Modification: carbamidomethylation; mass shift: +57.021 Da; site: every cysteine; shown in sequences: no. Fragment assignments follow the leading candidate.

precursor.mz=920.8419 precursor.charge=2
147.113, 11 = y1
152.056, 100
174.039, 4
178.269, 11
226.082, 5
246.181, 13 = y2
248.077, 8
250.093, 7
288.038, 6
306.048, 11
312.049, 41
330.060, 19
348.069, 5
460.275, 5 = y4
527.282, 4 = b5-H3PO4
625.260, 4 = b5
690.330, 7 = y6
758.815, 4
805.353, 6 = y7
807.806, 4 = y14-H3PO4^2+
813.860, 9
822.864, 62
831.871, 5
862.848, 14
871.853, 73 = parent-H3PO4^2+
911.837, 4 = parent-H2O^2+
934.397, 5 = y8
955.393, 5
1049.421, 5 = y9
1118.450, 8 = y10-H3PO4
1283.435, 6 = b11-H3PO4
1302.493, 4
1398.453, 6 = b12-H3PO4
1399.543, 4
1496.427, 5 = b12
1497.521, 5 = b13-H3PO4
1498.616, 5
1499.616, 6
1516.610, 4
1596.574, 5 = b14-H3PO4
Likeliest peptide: KT(+79.97)LSDS(+79.97)DEDDDDVVK - 0.55; alternatively KTLS(+79.97)DS(+79.97)DEDDDDVVK - 0.40
Localization is not certain.
Neutral mass: 1839.669 Da

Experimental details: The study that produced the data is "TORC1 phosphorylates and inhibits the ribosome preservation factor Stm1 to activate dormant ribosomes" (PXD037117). Species in the dataset: Saccharomyces cerevisiae and Homo sapiens. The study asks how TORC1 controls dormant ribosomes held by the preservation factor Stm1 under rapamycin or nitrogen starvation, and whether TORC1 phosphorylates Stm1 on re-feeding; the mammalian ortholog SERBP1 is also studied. Analysis was carried out on Orbitrap Fusion Lumos.